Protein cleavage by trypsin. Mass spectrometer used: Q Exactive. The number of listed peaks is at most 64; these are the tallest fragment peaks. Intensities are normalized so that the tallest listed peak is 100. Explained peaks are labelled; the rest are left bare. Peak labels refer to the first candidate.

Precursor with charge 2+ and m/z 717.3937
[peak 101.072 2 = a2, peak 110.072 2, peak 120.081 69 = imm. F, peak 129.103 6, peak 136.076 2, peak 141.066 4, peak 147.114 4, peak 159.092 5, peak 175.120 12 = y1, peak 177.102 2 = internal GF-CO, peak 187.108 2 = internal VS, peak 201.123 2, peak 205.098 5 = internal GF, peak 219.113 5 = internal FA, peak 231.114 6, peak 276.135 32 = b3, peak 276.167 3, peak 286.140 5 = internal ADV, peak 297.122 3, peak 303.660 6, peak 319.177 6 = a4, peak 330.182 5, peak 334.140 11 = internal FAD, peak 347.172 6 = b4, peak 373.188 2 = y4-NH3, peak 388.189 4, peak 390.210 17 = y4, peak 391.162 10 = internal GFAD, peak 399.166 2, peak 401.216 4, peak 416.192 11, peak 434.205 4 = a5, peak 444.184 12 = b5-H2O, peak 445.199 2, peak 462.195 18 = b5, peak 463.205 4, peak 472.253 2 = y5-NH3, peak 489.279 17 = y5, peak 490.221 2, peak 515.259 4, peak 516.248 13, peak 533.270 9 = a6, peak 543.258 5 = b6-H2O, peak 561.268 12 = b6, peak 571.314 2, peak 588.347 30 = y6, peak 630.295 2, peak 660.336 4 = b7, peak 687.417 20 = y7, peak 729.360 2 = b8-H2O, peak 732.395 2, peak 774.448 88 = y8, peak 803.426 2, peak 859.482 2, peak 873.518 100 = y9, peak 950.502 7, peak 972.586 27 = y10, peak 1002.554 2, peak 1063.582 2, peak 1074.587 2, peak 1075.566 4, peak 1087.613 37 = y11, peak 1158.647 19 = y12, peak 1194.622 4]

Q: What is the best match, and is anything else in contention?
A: {"AGFADVVSVVVGSAR": "99%"}

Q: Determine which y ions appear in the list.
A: y1, y4, y5, y6, y7, y8, y9, y10, y11 and y12.